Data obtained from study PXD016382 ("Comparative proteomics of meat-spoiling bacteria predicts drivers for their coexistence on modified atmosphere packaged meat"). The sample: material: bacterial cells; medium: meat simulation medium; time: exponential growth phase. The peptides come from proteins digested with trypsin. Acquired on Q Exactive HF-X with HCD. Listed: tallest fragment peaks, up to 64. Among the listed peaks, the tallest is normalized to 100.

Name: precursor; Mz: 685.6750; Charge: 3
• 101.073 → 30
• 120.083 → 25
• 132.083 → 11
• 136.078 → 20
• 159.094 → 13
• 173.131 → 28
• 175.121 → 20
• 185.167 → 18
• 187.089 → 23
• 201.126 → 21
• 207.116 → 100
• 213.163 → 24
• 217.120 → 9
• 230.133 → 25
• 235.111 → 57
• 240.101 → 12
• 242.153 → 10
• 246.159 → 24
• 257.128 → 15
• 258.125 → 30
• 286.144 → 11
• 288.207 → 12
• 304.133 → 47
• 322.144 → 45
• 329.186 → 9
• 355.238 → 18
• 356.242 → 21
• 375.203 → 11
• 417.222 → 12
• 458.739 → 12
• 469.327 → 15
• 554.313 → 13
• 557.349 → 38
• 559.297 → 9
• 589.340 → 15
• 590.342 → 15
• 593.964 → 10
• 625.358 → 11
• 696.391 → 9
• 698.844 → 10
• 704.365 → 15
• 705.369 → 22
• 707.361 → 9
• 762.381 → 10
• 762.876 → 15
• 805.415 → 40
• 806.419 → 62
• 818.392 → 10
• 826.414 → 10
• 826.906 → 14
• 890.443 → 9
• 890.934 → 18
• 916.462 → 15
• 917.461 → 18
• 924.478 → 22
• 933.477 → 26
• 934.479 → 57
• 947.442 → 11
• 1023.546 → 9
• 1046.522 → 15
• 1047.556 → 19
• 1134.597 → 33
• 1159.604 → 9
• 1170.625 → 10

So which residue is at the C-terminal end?
Arginine (R).

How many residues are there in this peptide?
17 residues in total.

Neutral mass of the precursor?
Taking the proton mass 1.00728 off the m/z and then multiplying by 3 gives 2054.003 Da.

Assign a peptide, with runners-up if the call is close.
* AWQQQQDFVNNAAHELR (almost certain, 99%)

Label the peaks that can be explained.
175.121	y1
288.207	y2
554.313	y4
696.391	y6
924.478	y8
1023.546	y9
1170.625	y10
707.361	y12²⁺
258.125	b2
698.844	y12-NH3²⁺
762.381	y13-H2O²⁺
762.876	y13-NH3²⁺
826.414	y14-H2O²⁺
826.906	y14-NH3²⁺
890.443	y15-H2O²⁺
890.934	y15-NH3²⁺
230.133	a2
257.128	internal NAA
101.073	imm Q
120.083	imm F
159.094	imm W

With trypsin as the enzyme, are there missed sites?
Missed sites: 0.

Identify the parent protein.
histidine kinase (KII88_08835, A0AB35G1C1, Leuconostoc gelidum), residues 202 to 218; the same sequence is also encoded elsewhere (other genes: 1).

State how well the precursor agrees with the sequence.
Theoretical m/z 685.6646; mass error +15.2 ppm.